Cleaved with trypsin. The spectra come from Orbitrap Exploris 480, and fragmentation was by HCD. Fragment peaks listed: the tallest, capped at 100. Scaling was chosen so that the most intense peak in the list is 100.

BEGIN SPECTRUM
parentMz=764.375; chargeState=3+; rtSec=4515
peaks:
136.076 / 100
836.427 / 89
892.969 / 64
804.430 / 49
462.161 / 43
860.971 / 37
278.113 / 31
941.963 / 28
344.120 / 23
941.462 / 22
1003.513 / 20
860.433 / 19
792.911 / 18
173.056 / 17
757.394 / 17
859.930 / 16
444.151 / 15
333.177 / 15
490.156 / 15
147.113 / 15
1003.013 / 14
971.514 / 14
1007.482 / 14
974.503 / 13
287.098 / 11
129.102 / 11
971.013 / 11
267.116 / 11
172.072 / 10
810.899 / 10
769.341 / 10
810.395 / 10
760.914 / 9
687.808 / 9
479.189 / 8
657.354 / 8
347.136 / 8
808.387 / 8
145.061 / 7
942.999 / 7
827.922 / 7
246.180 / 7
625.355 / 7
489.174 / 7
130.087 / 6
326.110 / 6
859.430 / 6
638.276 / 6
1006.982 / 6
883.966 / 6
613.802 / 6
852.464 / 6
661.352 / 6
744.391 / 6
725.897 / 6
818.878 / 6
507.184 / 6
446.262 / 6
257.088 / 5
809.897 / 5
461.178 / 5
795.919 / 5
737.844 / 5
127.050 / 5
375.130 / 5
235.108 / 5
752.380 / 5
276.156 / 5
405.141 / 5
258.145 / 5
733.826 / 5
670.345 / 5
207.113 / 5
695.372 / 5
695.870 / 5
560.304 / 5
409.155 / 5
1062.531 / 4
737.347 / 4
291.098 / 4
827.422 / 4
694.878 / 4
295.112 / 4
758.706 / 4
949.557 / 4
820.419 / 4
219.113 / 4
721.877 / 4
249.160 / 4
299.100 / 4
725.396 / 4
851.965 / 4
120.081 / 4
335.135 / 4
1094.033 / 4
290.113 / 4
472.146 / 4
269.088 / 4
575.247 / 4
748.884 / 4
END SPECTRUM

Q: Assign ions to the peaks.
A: 147.113 [y1+]; 276.156 [y2+]; 333.177 [y3+]; 446.262 [y4+]; 560.304 [y5+]; 661.352 [y6+]; 808.387 [y7+]; 657.354 [y11++]; 721.877 [y12++]; 757.394 [y13++]; 792.911 [y14++]; 836.427 [y15++]; 892.969 [y16++]; 974.503 [y17++]; 1003.013 [y18++]; 173.056 [b2+]; 287.098 [b3+]; 344.120 [b4+]; 507.184 [b5+]; 129.102 [y1-H2O+]; 130.087 [y1-NH3+]; 258.145 [y2-H2O+]; 744.391 [y7-CH4SO+]; 625.355 [y11-CH4SO++]; 725.396 [y13-CH4SO++]; 748.884 [y13-NH3++]; 760.914 [y14-CH4SO++]; 804.430 [y15-CH4SO++]; 827.422 [y15-H2O++]; 827.922 [y15-NH3++]; 860.971 [y16-CH4SO++]; 883.966 [y16-H2O++]; 971.013 [y18-CH4SO++]; 269.088 [b3-H2O+]; 326.110 [b4-H2O+]; 489.174 [b5-H2O+]; 490.156 [b5-NH3+]; 145.061 [a2+]; 479.189 [a5+]; 758.706 [prec-NH3+++]; 172.072 [int GN]; 335.135 [int NGY]; 136.076 [Y immonium]; 725.897 [y13-CH4SO++ iso1]; 971.514 [y18-CH4SO++ iso1]; 1003.513 [y18++ iso1]

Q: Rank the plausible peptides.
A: DGNGYISAAELRHVM[Oxidation]TNLGEK
Reliability: 0.99

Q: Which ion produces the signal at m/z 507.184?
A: m/z 507.184 is labelled b5+, which refers to the first 5 residues (DGNGY), charge 1+.

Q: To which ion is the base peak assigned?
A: The signal at m/z 136.076 is annotated Y immonium: the immonium ion of tyrosine.

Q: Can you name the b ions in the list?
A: b2, b3, b4 and b5.